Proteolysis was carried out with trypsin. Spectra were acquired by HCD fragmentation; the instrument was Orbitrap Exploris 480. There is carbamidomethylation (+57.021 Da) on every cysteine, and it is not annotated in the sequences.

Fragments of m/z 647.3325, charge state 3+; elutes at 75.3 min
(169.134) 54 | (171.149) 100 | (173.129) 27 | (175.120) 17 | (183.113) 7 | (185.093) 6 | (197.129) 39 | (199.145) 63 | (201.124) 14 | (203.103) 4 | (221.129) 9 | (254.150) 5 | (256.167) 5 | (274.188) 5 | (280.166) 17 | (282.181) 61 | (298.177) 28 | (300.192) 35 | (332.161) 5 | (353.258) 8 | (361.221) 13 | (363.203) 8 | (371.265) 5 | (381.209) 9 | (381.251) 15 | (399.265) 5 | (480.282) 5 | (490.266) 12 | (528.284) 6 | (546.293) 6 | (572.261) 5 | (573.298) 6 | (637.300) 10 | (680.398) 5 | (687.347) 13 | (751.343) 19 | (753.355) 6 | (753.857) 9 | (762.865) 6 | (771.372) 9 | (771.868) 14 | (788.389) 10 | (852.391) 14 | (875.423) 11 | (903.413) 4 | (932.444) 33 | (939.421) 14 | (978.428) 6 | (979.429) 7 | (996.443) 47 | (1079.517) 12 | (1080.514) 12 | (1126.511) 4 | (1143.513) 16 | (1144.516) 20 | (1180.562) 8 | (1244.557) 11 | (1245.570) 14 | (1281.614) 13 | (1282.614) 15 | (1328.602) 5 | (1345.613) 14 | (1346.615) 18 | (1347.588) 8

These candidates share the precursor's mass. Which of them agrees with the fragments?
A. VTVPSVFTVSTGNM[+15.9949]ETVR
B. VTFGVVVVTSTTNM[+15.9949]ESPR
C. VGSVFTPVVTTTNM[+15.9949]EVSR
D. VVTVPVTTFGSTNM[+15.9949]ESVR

Chosen: D (VVTVPVTTFGSTNM[+15.9949]ESVR). Number of matched b and y ions: 4 for A, 2 for B, 6 for C and 17 for D.

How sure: near certain
Fragment matches: 169.134 [int. VP-CO], 171.149 [a2+], 173.129 [int. VT-CO], 175.120 [y1+], 183.113 [int. VT-H2O], 185.093 [int. TT-H2O], 197.129 [int. VP], 199.145 [b2+], 201.124 [int. VT], 203.103 [int. TT], 274.188 [y2+], 280.166 [int. TVP-H2O], 282.181 [b3-H2O+], 298.177 [int. TVP], 300.192 [b3+], 361.221 [y3+], 371.265 [a4+], 381.251 [b4-H2O+], 399.265 [b4+], 490.266 [y4+], 546.293 [int. PVTTF], 572.261 [y10++], 573.298 [y5-CH4SO+], 637.300 [y5+], 687.347 [y6-CH4SO+], 751.343 [y6+], 762.865 [y14-NH3++], 771.372 [y14++], 771.868 [y14++ isotope], 788.389 [y7-CH4SO+], 852.391 [y7+], 875.423 [y8-CH4SO+], 932.444 [y9-CH4SO+], 939.421 [y8+], 978.428 [y9-H2O+], 979.429 [y9-NH3+], 996.443 [y9+], 1079.517 [y10-CH4SO+], 1080.514 [y10-CH4SO+ isotope], 1143.513 [y10+], 1144.516 [y10+ isotope], 1180.562 [y11-CH4SO+], 1244.557 [y11+], 1245.570 [y11+ isotope], 1281.614 [y12-CH4SO+], 1282.614 [y12-CH4SO+ isotope], 1345.613 [y12+], 1346.615 [y12+ isotope]